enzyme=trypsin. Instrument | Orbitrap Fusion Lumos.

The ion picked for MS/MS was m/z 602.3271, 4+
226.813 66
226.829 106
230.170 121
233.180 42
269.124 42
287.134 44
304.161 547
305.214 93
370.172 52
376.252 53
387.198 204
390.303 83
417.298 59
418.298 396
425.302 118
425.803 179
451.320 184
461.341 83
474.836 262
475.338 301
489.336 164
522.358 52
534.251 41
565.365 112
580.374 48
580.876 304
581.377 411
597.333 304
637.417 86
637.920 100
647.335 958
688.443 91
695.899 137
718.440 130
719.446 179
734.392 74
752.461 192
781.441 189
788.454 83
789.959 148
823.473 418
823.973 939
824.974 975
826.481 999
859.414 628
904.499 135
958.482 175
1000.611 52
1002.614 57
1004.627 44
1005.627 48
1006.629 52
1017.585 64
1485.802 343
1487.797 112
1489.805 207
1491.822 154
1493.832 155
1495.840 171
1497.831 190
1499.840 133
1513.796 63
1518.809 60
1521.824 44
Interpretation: (tmtpro)-IFTDANGTQHIGLHPIPDR
Confidence: 90%
PTMs: a TMTpro tag on the N-terminus
Calculated mass: 2405.2776 Da
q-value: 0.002
Marked peaks: b1 at 418.298 | y5 at 597.333 | y3 at 387.198 | b4 at 781.441 | y8 at 904.499 | b2 at 565.365 | whole tag at 305.214 | a1 at 390.303 | y6 at 734.392 | y9 at 1017.585 | y3-NH3 at 370.172